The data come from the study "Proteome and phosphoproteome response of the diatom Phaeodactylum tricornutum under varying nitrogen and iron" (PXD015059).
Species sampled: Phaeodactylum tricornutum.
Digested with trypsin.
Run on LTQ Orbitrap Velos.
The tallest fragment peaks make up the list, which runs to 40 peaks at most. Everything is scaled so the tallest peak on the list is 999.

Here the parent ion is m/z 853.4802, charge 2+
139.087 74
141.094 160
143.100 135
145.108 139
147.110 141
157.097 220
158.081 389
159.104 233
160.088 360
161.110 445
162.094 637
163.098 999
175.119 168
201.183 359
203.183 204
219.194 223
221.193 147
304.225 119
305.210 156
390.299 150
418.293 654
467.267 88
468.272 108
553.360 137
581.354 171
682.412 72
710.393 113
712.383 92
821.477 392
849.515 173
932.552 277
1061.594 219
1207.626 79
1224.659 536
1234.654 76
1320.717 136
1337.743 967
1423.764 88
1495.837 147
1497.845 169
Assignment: [iTRAQ8plex]-LYEM[Oxidation]GQGK[iTRAQ8plex]R, 0.99
Modified residues: an iTRAQ 8-plex tag on the N-terminus, oxidation on M4 and an iTRAQ 8-plex tag on K8; Monoisotopic mass: 1704.9442 Da; Error: +0.9 ppm; Matched intensity: 31%; Protein match: Annexin (PHATR_44109, B5Y5D4); Taxon: Phaeodactylum tricornutum
Fragment ions:
m/z 175.12: y1+
m/z 849.52: y5+
m/z 418.29: b1+
m/z 581.35: b2+
m/z 710.39: b3+
m/z 932.55: y6-CH4SO+
m/z 1061.59: y7-CH4SO+
m/z 1224.66: y8-CH4SO+
m/z 390.30: a1+
m/z 553.36: a2+
m/z 821.48: p-CH4SO++
m/z 305.21: whole tag